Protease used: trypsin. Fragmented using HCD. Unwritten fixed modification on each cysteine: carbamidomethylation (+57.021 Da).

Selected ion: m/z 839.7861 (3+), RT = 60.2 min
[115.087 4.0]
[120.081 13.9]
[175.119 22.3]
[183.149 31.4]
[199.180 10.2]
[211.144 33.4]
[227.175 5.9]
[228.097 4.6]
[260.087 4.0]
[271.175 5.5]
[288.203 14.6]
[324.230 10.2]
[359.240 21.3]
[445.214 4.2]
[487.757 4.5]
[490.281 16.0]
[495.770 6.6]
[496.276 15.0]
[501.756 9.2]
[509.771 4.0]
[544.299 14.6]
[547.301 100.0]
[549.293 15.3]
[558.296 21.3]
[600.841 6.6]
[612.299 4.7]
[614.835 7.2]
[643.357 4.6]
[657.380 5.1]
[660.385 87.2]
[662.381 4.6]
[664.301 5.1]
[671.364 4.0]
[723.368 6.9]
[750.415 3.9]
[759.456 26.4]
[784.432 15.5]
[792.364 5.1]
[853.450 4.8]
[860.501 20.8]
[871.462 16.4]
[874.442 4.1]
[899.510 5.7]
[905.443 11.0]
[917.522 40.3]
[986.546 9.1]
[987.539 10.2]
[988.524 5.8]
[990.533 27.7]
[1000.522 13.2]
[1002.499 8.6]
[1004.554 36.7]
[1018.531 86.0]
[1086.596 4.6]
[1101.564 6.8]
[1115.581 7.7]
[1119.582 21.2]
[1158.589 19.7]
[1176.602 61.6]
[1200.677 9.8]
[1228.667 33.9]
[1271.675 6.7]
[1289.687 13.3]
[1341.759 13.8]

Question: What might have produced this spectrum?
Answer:
1. LLQTRGDSFPLLGDSGTVLGMALR: secure, 99%

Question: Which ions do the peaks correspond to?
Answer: 120.081 Imm-F | 175.119 y1 | 183.149 internal PL-CO | 199.180 a2 | 211.144 internal PL | 227.175 b2 | 260.087 internal GDS | 271.175 y2-NH3 | 288.203 y2 | 324.230 internal PLL | 359.240 y3 | 490.281 y4 | 496.276 internal PLLGD | 509.771 b9++ | 547.301 y5 | 549.293 b10-H2O++ | 558.296 b10++ | 614.835 b11++ | 643.357 y6-NH3 | 660.385 y6 | 750.415 y15++ | 759.456 y7 | 784.432 b7 | 853.450 b8-H2O | 860.501 y8 | 871.462 b8 | 899.510 y9-H2O | 917.522 y9 | 986.546 y10-H2O | 990.533 a9 | 1000.522 b9-H2O | 1004.554 y10 | 1018.531 b9 | 1101.564 y11-H2O | 1115.581 b10 | 1119.582 y11 | 1158.589 y12-H2O | 1176.602 y12 | 1200.677 a11 | 1228.667 b11 | 1271.675 y13-H2O | 1289.687 y13 | 1341.759 b12